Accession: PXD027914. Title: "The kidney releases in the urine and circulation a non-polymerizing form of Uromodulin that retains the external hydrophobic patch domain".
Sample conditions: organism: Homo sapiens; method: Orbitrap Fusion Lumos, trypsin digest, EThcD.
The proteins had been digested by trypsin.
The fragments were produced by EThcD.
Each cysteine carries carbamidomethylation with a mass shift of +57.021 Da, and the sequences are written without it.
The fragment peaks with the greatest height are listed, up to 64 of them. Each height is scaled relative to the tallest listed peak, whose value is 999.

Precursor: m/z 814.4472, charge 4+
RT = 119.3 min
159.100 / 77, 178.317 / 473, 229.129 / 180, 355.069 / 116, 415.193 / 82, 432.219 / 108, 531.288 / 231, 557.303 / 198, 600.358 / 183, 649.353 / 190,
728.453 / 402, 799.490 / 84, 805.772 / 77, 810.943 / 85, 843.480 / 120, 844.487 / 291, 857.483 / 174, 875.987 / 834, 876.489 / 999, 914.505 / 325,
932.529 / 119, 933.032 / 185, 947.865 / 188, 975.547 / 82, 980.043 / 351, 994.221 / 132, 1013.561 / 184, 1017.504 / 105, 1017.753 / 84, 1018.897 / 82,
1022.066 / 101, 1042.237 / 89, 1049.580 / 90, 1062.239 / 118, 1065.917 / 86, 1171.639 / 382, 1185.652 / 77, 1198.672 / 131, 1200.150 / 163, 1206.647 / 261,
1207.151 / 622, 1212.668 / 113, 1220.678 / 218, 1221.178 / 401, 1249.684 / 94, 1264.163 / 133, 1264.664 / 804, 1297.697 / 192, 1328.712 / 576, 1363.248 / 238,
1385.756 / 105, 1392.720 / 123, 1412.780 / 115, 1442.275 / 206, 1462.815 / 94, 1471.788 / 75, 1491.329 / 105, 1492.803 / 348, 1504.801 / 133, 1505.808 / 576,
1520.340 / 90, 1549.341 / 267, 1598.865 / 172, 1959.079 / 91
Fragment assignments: 876.489 z15^2+i, 875.987 z15^2, 1264.664 c24^2, 1207.151 c23^2, 1328.712 c25^2, 1505.808 c15, 728.453 z6, 1171.639 z20^2, 980.043 c19^2, 1492.803 c28^2, 914.505 c10, 844.487 z7+1, 1549.341 c29^2, 1363.248 z24^2, 531.288 c6, 1442.275 c27^2, 1297.697 z11, 649.353 z11^2, 933.032 z16^2+i, 1013.561 y17-17^2, 600.358 z5, 857.483 c9, 1200.150 z21^2, 1504.801 c15-1, 994.221 z27^3, 1392.720 c14, 843.480 z7, 932.529 z16^2, 1412.780 z25^2, 432.219 c5, 1022.066 y17^2, 1249.684 z22^2, 1959.079 c19, 1049.580 z18^2, 1042.237 z29^3, 415.193 b5, 1185.652 y10, 159.100 z1, 805.772 y21^3
ID: NSGGVVQVVGFPAYLRPLSQPTQDKLNTLR, 75%; alternatively NSGGVVQVVGFPAYIRPLSQPTQDKLNTLR, 25%